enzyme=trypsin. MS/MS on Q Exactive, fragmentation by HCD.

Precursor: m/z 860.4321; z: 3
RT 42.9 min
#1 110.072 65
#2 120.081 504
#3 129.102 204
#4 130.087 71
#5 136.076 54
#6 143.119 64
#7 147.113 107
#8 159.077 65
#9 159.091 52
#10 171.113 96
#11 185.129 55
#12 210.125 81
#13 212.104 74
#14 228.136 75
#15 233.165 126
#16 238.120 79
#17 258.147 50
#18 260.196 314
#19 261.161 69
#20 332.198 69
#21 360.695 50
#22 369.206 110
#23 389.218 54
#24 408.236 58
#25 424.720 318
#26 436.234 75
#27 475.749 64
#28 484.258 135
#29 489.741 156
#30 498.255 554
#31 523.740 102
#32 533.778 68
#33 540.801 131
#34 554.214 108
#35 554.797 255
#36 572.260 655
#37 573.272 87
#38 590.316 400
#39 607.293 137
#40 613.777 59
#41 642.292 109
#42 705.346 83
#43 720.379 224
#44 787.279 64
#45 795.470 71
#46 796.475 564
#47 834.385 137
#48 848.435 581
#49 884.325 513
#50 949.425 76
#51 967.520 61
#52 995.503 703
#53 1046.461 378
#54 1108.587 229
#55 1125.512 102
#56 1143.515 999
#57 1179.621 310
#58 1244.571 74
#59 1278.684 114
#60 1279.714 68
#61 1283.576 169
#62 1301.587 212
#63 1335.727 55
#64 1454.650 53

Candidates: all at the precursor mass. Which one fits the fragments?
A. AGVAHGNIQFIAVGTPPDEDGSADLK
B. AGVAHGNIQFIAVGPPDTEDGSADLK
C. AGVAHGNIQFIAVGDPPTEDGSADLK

AGVAHGNIQFIAVGTPPDEDGSADLK, choice A. A count of matched b and y ions gives 26 for A, 21 for B and 21 for C.

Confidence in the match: 99%
Peaks accounted for: 1143.515 -> y11; 995.503 -> b10; 572.260 -> y11(2+); 848.435 -> b9; 498.255 -> b10(2+); 120.081 -> imm. F; 590.316 -> y6; 1046.461 -> y10; 424.720 -> b9(2+); 260.196 -> y2; 1179.621 -> b12; 554.797 -> b11(2+); 1108.587 -> b11; 720.379 -> b8; 1301.587 -> y13; 129.102 -> y1-18; 1283.576 -> y13-18; 489.741 -> b10-17(2+); 607.293 -> b7; 834.385 -> y8; 233.165 -> internal FI-28; 1278.684 -> b13; 642.292 -> y13-18(2+); 147.113 -> y1; 523.740 -> y10(2+); 1125.512 -> y11-18; 171.113 -> internal VA; 705.346 -> y7; 210.125 -> b3-18; 238.120 -> b6-18(2+); 949.425 -> y9; 436.234 -> b5; 228.136 -> b3; 1244.571 -> y12; 130.087 -> y1-17; 332.198 -> internal FIA; 261.161 -> internal FI; 159.077 -> internal GT; 110.072 -> imm. H; 143.119 -> internal VA-28; 613.777 -> y12-18(2+); 408.236 -> a5; 1335.727 -> b14; 185.129 -> internal IA; 389.218 -> internal IQF; 1454.650 -> y15-17; 258.147 -> y5-18(2+); 360.695 -> b8(2+)